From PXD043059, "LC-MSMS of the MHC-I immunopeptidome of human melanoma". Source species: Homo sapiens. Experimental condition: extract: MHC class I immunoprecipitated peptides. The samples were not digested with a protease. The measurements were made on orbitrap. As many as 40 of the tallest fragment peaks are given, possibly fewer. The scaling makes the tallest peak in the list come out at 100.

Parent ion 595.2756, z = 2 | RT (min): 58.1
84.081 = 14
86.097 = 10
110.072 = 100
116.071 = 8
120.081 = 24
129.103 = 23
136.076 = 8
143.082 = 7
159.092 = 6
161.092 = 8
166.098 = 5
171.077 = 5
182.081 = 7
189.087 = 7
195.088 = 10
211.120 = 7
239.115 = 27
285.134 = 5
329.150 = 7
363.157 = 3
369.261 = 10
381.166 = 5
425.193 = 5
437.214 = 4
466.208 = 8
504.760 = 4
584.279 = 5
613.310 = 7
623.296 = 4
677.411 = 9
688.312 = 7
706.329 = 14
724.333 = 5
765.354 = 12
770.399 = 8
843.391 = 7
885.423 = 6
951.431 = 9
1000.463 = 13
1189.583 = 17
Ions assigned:
ion	m/z
imm. H	110.072
imm. F	120.081
imm. Y	136.076
imm. W	159.092
y1	182.081
a2	211.120
b2	239.115
int HF	285.134
y2	329.150
b3	425.193
int PTTH	437.214
y3	466.208
int PTTHF	584.279
b5	623.296
b6-H2O	706.329
b6	724.333
y6	765.354
b7-H2O	843.391
y7	951.431
Candidate sequences:
1) HTWPTTHFY (prob. 99%)
Elemental formula: C58H72N14O14
Monoisotopic mass: 1188.5352 Da
Mass error: +1.2 ppm
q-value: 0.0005
From protein: Cyclin-dependent kinase 2-interacting protein (CINP, Q9BW66)
Species: Homo sapiens
Neutral mass: 1188.537 Da
Order not fixed by the main ion series: H1-T2, P4-T5